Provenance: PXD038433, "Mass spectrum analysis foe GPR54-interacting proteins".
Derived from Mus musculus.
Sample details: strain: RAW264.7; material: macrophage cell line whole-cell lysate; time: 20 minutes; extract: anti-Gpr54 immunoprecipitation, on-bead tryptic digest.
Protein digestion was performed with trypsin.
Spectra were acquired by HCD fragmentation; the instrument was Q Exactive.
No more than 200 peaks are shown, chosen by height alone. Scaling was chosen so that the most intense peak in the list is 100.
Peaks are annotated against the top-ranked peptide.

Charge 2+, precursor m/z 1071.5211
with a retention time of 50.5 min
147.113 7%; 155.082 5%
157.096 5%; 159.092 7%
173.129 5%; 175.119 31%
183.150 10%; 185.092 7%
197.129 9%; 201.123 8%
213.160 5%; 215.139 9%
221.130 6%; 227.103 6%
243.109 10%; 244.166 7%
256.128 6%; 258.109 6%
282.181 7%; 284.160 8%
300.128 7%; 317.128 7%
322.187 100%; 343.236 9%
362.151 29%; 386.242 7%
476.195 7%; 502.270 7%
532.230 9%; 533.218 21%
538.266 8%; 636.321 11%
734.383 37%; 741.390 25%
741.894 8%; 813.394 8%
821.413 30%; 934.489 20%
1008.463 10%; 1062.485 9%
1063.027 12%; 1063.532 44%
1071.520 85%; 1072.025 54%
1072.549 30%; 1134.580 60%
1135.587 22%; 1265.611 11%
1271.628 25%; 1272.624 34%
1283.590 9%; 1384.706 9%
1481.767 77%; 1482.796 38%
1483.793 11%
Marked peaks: 157.096: internal SP-CO; 159.092: imm(W); 173.129: internal LS-CO; 175.119: y_1; 185.092: internal SP; 197.129: internal PV; 201.123: internal LS; 284.160: internal SPV; 300.128: internal NGQ; 322.187: y_2; 362.151: b_2; 476.195: b_3; 533.218: b_4; 538.266: y_4; 636.321: y_11(2+); 734.383: y_6; 741.390: y_13(2+); 741.894: y_13(2+) isotope; 821.413: y_7; 934.489: y_8; 1008.463: b_8; 1062.485: b_9-NH3; 1063.027: precursor-NH3(2+); 1063.532: y_9; 1071.520: precursor(2+); 1072.025: precursor(2+) isotope; 1134.580: y_10; 1135.587: y_10 isotope; 1271.628: y_11; 1272.624: y_11 isotope; 1384.706: y_12; 1481.767: y_13
Assignment: [Formyl]-WFNGQPIHAELSPVTDFR (very likely, 90%)
Mods: formylation on the N-terminus
Theoretical neutral mass: 2141.0330 Da
Explained intensity: 78%
From protein: Splicing factor U2AF 35 kDa subunit (U2af1, Q9D883)
Position in protein: 134-151
Organism: Mus musculus
Neutral mass: 2141.028 Da
Order not shown by the fragments: W1-F2, P13-V14, T15-D16